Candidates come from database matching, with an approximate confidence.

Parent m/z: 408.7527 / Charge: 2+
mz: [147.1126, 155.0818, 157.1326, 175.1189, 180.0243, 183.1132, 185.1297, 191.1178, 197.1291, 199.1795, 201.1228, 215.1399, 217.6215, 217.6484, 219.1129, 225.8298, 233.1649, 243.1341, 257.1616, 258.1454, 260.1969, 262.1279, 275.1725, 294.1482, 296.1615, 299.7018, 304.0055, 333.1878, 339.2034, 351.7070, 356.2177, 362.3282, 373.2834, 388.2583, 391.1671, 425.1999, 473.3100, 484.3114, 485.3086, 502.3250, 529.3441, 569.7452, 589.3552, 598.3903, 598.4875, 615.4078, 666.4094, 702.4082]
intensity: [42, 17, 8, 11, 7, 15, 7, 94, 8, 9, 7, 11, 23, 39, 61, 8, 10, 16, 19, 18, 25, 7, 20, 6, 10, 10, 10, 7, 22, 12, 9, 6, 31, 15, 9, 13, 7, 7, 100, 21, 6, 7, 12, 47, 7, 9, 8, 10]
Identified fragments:
147.1126 y1+
275.1725 y2+
388.2583 y3+
485.3086 y4+
598.3903 y5+
299.7018 y5++
219.1129 b2+
257.1616 y2-H2O+
258.1454 y2-NH3+
191.1178 a2+
339.2034 int. PLQ
Rank 1: AFLPLQK
ID confidence: 0.99
Modifications: none
Chemical formula: C40H65N9O9
Monoisotopic mass: 815.4905 Da
Precursor error: +0.4 ppm
Intensity explained: 51%
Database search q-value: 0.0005
Protein: Protein RRP5 homolog (PDCD11, A7MB10)
Species: Bos taurus
Measured neutral mass: 815.491 Da

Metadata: Derived from Bos taurus. Sample details: material: testes parenchyma. The proteins were cleaved with trypsin. Fragment spectra were generated by HCD and measured on Q Exactive.